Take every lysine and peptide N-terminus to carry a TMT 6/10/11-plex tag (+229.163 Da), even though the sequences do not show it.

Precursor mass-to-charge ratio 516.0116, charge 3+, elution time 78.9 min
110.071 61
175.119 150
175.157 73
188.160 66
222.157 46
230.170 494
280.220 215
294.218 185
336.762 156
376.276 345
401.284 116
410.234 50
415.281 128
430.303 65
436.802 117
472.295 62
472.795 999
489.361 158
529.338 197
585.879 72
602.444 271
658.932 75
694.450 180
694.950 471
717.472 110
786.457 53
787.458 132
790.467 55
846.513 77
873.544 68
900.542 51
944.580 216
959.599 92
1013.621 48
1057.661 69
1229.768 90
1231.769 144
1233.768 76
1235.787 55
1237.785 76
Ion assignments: {"230.170": "cleaved tag", "294.218": "b1^2", "376.276": "y1", "415.281": "b3^2", "472.795": "b4^2", "489.361": "y2", "529.338": "b5^2", "585.879": "b6^2", "602.444": "y3", "717.472": "y4", "846.513": "y5", "944.580": "b4", "959.599": "y6", "1057.661": "b5"}
Ranked matches:
1. KIEDLIK (0.99)
Mods: only the fixed ones; Elemental formula: C63[13C]12H131N12[15N]3O18; Calculated monoisotopic mass: 1545.0110 Da; Mass error: +1.3 ppm; Intensity explained: 55%; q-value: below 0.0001; Protein's organism: Homo sapiens; Observed mass: 1545.013 Da; Residues the ladder does not order: none

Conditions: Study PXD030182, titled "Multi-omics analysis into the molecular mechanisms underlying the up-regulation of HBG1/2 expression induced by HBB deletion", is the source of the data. The sample was obtained from Homo sapiens. Experimental condition: strain: HUDEP2; material: cells; mixed conditions: wild type and HBB knockout. The protein sample was treated with trypsin for digestion. Run on LTQ Orbitrap, fragmented with HCD.